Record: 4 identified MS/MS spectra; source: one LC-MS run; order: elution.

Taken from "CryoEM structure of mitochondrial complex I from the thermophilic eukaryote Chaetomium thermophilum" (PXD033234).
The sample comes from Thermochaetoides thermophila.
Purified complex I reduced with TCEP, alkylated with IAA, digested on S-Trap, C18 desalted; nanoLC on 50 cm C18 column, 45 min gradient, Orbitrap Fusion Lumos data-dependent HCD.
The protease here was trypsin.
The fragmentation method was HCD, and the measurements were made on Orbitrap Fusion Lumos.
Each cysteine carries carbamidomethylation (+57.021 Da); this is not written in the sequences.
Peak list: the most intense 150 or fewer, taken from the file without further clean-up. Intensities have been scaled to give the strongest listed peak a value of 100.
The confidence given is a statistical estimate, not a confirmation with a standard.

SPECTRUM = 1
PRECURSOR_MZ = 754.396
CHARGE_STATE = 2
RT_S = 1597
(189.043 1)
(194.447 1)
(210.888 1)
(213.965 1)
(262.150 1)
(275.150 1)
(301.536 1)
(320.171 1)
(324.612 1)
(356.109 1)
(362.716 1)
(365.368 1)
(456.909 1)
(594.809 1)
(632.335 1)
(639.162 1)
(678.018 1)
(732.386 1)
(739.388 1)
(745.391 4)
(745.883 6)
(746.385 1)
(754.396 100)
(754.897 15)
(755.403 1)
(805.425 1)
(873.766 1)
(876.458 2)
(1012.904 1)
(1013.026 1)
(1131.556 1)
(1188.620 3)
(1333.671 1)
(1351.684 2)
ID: RYPSSTLAPSSVSR - fairly confident
Chemical formula: C64H106N20O22 | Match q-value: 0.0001 | Taxon: Chaetomium thermophilum
Matched peaks:
754.40  prec 2+
754.90  prec 2+ isotope
745.88  prec-NH3 2+
745.39  prec-H2O 2+
1188.62  y_12
876.46  b_8
1351.68  y_13
632.34  y_6
746.39  prec-NH3 2+ isotope
320.17  b_2
1333.67  b_13
755.40  prec 2+ 2nd isotope
805.43  b_7
594.81  y_12 2+
262.15  y_2

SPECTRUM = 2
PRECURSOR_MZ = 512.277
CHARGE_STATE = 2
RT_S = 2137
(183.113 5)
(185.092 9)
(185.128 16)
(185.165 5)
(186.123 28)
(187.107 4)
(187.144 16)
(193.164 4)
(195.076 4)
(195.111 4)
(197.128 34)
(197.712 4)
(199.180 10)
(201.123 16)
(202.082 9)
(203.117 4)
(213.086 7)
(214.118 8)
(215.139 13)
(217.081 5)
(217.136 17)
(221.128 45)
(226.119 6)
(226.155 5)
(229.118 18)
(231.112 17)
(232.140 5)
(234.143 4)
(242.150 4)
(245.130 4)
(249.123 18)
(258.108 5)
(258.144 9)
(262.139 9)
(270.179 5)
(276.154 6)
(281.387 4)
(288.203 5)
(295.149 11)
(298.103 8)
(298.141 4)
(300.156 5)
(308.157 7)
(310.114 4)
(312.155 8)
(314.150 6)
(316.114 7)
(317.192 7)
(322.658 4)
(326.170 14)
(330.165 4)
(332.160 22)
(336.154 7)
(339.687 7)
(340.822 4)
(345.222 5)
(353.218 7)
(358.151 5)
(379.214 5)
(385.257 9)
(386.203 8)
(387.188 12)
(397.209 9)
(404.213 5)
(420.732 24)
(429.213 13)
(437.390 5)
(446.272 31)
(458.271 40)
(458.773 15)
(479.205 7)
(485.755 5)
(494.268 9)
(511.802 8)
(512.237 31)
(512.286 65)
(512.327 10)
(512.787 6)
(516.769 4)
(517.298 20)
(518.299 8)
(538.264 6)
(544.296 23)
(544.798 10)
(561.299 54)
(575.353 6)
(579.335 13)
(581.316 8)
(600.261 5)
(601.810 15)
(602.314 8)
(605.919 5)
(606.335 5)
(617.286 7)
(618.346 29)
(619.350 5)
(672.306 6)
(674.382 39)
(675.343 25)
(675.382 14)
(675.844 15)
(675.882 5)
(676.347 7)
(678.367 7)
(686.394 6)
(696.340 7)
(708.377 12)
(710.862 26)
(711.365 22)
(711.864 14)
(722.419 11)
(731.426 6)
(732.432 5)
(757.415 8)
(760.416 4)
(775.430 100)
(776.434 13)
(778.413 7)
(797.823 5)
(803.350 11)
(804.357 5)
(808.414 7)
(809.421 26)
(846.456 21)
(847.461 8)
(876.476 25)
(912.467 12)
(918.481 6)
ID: FTTLDTLGR - confident
Chemical formula: C45H74N12O15 | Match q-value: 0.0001 | Taxon: Chaetomium thermophilum
Matched peaks:
775.43  y_7
561.30  y_5
221.13  a_2
674.38  y_6
446.27  y_4
876.48  y_8
332.16  b_3-H2O
249.12  b_2
231.11  b_2-H2O
675.38  y_6 isotope
776.43  y_7 isotope
387.19  internal DTLG
757.42  y_7-H2O
312.16  internal TLD-H2O
345.22  y_3
232.14  y_2
379.21  y_7-H2O 2+
330.17  internal TLD
Probable second peptide in the scan: MKGNWADLTLQEK/3 at m/z 511.93, with y_2 276.15, y_3 404.21, y_4 517.30, b_5 617.29, y_5 618.35, y_6 731.43, b_7 803.35, y_7 846.46

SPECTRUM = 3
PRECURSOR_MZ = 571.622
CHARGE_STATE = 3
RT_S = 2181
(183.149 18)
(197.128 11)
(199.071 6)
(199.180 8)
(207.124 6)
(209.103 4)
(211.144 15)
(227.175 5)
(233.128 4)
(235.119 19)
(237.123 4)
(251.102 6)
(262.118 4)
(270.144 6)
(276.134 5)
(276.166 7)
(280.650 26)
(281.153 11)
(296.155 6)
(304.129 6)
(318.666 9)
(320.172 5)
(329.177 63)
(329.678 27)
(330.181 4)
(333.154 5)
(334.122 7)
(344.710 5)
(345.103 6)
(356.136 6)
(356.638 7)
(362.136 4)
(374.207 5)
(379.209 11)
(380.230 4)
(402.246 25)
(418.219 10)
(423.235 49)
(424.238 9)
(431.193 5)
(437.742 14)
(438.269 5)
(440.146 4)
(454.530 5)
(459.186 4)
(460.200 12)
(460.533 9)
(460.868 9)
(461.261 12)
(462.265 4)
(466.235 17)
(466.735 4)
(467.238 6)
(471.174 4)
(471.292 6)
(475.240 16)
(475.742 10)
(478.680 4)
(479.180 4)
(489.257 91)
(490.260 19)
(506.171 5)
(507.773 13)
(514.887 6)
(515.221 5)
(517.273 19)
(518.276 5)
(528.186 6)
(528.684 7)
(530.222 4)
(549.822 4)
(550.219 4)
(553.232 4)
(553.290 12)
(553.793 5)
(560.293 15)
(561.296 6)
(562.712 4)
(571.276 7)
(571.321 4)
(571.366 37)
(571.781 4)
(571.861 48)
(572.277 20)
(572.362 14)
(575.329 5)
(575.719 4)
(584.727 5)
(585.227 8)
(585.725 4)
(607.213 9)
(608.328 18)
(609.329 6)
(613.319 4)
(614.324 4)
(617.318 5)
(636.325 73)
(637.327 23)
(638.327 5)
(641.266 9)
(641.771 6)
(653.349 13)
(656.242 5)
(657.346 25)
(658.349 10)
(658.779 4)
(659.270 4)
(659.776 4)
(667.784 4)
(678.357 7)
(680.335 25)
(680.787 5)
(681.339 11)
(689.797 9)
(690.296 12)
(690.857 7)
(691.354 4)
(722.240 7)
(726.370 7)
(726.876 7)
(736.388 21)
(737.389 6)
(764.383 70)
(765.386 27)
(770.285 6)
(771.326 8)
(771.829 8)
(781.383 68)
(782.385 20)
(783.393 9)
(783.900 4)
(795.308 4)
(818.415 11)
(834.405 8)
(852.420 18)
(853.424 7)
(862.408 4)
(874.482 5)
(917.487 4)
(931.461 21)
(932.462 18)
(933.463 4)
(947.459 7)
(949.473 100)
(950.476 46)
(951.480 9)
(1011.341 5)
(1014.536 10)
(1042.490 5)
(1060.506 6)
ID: RFNAFQPATYDLNR - confident
Chemical formula: C77H113N23O22 | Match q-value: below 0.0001 | Taxon: Chaetomium thermophilum
Matched peaks:
949.47  y_8
489.26  b_4
636.33  b_5
764.38  b_6
781.38  y_6
950.48  y_8 isotope
765.39  b_6 isotope
402.25  y_3
680.34  y_5
637.33  b_5 isotope
931.46  y_8-H2O
736.39  a_6
782.39  y_6 isotope
490.26  b_4 isotope
517.27  y_4
608.33  a_5
852.42  y_7
932.46  y_8-H2O isotope
466.24  y_8-H2O 2+
475.24  y_8 2+
461.26  a_4
681.34  y_5 isotope
418.22  b_3
475.74  y_8 2+ isotope
783.39  y_6 2nd isotope
318.67  b_5 2+
951.48  y_8 2nd isotope
834.41  y_7-H2O
853.42  y_7 isotope
609.33  a_5 isotope
737.39  a_6 isotope
1060.51  y_9-NH3
270.14  internal PAT
276.13  internal FQ
518.28  y_4 isotope
333.15  internal FNA
638.33  b_5 2nd isotope
466.74  y_8-H2O 2+ isotope
462.27  a_4 isotope
262.12  internal FN
933.46  y_8-H2O 2nd isotope

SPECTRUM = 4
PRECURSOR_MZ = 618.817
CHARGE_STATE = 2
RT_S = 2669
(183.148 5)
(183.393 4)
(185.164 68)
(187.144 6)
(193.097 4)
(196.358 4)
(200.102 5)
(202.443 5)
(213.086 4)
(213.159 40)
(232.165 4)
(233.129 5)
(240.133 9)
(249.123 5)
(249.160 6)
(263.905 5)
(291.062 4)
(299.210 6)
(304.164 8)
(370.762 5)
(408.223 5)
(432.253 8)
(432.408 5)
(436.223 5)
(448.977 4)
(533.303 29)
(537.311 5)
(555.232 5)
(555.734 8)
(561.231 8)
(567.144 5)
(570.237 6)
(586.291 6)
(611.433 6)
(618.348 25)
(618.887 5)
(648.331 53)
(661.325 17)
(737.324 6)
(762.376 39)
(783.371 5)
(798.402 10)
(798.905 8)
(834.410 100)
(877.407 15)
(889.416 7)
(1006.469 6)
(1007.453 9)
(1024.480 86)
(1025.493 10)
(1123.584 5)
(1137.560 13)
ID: VLFDPVFEDR - fairly confident
Chemical formula: C58H85N13O17 | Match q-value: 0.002 | Taxon: Chaetomium thermophilum
Matched peaks:
1024.48  y_8
185.16  a_2
213.16  b_2
762.38  y_6
877.41  y_7
1137.56  y_9
1007.45  y_8-NH3
1006.47  y_8-H2O
213.09  internal DP